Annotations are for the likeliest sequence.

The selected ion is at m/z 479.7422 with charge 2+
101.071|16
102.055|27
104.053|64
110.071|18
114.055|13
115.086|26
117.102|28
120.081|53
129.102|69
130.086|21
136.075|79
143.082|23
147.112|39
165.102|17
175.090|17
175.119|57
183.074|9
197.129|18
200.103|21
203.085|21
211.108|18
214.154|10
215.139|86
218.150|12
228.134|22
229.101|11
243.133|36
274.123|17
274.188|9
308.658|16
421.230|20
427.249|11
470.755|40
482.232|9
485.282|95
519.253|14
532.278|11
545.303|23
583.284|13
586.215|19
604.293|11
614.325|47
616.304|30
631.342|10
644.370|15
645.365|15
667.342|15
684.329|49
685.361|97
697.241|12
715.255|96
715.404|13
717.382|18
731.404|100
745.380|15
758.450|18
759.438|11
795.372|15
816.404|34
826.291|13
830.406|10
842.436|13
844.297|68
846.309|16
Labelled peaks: 102.055: imm(E), 104.053: imm(M), 115.086: a2, 143.082: b2, 175.119: y1, 274.123: b3, 274.188: y2, 485.282: y4, 614.325: y5, 685.361: y6, 816.404: y7
Top candidate: AAMAEPNVR
Reliability: 0.99
Modifications: none
Precursor error: -0.4 ppm
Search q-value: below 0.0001
Source protein: Squalene monooxygenase (Sqle, A0A8C2LVW3)
Position in protein: 238-246
Protein's organism: Cricetulus griseus
Neutral mass: 957.470 Da

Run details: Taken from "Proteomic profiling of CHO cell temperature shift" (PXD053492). Sample from Cricetulus griseus. Conditions of this sample: strain: CHO-K1 (monoclonal antibody producing); material: cells; medium: SFM-II; treatment: 37 °C (no shift). The peptides come from proteins digested with trypsin. Fragmentation was carried out by HCD, with Orbitrap Eclipse as the instrument.